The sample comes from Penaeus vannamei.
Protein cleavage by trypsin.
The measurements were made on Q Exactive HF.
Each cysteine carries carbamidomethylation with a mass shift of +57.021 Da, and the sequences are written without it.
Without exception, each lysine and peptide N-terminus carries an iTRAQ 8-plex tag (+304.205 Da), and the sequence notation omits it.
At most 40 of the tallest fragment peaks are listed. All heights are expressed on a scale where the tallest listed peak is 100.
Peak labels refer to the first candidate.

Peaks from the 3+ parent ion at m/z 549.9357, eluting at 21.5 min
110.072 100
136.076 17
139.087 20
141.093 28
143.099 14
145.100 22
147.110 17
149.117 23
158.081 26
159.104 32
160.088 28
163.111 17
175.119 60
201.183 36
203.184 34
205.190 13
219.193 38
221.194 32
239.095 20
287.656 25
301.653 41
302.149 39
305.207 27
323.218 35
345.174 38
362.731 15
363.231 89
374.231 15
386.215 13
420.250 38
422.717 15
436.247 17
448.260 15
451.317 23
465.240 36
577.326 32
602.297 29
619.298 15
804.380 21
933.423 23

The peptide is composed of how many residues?
Its length is 12 residues.

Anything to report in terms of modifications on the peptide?
Nope.

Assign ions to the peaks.
y1 175.119; y6 619.298; y8 804.380; y9 933.423; b1 465.240; b2 602.297; b2++ 301.653; b4++ 422.717; imm. H 110.072

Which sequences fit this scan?
CHLENAACGGVR
Assignment confidence: very high

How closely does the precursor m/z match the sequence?
The expected m/z is 549.9381, making the error -4.3 ppm.

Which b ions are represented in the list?
b1, b2 and b4.